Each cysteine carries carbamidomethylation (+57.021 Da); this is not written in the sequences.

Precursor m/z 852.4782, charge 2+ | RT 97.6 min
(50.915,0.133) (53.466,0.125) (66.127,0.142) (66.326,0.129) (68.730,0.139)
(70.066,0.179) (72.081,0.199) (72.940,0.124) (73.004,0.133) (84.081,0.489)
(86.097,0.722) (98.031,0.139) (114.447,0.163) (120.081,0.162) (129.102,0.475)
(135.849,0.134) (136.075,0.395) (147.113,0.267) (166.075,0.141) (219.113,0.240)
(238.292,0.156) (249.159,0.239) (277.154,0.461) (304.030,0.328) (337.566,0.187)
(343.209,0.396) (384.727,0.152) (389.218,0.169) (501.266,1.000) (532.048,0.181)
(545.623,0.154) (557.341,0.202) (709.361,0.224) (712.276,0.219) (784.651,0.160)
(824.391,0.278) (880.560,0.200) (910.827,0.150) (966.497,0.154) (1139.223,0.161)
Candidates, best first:
1. KGYFNVDPIITLPAR 90%
Modifications: none
Explained intensity: 35%
Cleavages seen: 4 of 14
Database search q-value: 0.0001
From protein: Glycogen debranching enzyme (CNAG_04879, J9VS96)
Peak annotations:
- 70.07: Imm-P
- 72.08: Imm-V
- 84.08: Imm-K-NH3
- 86.10: Imm-L/I
- 120.08: Imm-F
- 136.08: Imm-Y
- 343.21: y3
- 557.34: y5
- 709.36: b6
- 824.39: b7
- 880.56: y8

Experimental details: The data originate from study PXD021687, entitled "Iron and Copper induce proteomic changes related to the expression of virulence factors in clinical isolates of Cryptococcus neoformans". Organism: Cryptococcus neoformans VNI. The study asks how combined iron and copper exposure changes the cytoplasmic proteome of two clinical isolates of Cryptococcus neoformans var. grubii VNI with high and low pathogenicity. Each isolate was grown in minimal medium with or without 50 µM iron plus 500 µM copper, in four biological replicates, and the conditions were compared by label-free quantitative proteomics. Experimental condition: strain: clinical isolate 2807 (VNI); material: cytoplasmic protein extract of yeast cells; medium: minimal medium. For digestion, trypsin was used. MS/MS acquired on Q Exactive HF.